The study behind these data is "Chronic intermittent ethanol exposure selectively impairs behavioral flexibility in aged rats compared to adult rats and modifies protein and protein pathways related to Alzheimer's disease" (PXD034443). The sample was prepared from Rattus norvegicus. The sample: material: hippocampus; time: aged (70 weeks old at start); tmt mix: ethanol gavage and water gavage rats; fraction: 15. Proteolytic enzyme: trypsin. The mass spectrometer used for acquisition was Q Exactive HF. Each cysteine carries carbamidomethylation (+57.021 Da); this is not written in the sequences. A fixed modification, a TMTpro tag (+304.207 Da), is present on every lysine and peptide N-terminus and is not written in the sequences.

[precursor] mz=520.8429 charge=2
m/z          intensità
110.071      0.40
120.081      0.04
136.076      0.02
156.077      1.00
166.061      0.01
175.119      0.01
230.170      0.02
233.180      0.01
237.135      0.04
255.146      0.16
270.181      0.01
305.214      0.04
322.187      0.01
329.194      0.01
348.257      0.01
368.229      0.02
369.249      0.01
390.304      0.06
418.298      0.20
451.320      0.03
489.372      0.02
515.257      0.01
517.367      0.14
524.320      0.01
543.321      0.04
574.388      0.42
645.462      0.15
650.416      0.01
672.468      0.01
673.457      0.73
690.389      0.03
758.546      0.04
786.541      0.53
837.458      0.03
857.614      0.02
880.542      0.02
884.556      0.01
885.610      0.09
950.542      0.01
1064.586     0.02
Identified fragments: 110.071 = immonium H | 156.077 = y1 | 237.135 = y2-H2O | 255.146 = y2 | 270.181 = internal GVL | 305.214 = cleaved tag | 368.229 = y3 | 369.249 = internal VGVL | 390.304 = a1 | 418.298 = b1 | 489.372 = a2 | 517.367 = b2 | 524.320 = y5 | 574.388 = b3 | 645.462 = a4 | 673.457 = b4 | 758.546 = a5 | 786.541 = b5 | 857.614 = a6 | 885.610 = b6
Sequence: LVGVLVH
Est. probability: 50%
Lower-ranked matches: LVGVIVH (50%)